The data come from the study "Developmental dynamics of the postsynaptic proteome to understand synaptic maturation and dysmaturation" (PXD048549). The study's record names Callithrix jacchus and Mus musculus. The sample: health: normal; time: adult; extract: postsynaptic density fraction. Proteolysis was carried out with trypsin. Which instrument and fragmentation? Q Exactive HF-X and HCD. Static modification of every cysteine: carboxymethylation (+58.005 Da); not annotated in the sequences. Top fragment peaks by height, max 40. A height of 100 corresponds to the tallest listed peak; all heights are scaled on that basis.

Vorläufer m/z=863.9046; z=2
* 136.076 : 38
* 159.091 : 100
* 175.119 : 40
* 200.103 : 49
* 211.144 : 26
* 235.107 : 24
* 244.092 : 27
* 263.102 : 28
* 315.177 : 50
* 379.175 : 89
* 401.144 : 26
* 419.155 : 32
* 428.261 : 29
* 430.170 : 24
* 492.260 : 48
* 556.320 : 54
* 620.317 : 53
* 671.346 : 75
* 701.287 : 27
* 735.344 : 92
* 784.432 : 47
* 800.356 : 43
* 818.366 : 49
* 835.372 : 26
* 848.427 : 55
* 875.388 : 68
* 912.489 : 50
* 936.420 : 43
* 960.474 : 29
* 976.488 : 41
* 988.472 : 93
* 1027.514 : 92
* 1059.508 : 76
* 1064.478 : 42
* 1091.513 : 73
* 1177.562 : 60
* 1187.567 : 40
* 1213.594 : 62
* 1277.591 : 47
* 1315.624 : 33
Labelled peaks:
ion	m/z
y1+	175.119
a2+	235.107
b2+	263.102
b4-H2O+	419.155
y7+	835.372
y8+	936.420
y9+	1064.478
y10+	1177.562
ID: DFSSIIQTCSGNIQR - 90%
Modifications: only the fixed ones | Elemental formula: C71H115N21O27S | Calculated mass: 1725.7992 Da | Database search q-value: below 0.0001 | Protein's organism: Callithrix jacchus | Observed mass: 1725.795 Da | Order not fixed by the main ion series: D1-F2, S3-I5, C9-Q14
Further peaks fit a co-eluting peptide: YTEHSTVGLAQQWDQLDQLGM[+15.9949]R [z=3] - y3+ 379.175, y4+ 492.260, y5+ 620.317, y6+ 735.344, b7+ 818.366, y7+ 848.427, b8+ 875.388, y8+ 976.488, b9+ 988.472, b10+ 1059.508, y9+ 1091.513, b11+ 1187.567, y10+ 1277.591, b12+ 1315.624